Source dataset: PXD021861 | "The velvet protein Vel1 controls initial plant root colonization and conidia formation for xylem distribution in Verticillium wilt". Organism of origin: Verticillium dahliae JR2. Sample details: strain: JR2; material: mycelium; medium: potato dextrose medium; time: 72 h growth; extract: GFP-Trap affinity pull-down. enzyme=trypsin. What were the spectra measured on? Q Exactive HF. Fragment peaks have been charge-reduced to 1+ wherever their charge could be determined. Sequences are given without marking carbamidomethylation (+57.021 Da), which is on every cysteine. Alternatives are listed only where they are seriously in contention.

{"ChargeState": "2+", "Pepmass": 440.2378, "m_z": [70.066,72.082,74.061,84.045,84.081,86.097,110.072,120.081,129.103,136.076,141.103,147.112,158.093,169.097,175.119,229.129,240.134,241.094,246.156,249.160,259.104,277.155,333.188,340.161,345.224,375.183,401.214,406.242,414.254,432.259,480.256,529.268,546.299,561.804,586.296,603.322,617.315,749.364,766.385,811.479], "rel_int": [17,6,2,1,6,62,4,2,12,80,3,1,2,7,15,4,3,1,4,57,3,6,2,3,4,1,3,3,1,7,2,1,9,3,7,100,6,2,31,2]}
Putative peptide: LYGNSVAR (99%)
PTMs: none | Precursor mass error: +0.0 ppm | Explained intensity: 83% | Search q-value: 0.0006 | Protein: Rab GDP dissociation inhibitor (BJF96_g142, A0A2J8CHB7) | Protein positions: 222-229 | Species: Verticillium dahliae | Neutral mass: 878.461 Da | Stretches of unproven order: none
Fragment matches: 72.082 is Imm-V | 86.097 is Imm-L/I | 136.076 is Imm-Y | 158.093 is y1-NH3 | 175.119 is y1 | 229.129 is y2-NH3 | 241.094 is internal GNS-H2O | 246.156 is y2 | 249.160 is a2 | 259.104 is internal GNS | 277.155 is b2 | 345.224 is y3 | 375.183 is y7-NH3++ | 432.259 is y4 | 546.299 is y5 | 586.296 is y6-NH3 | 603.322 is y6 | 749.364 is y7-NH3 | 766.385 is y7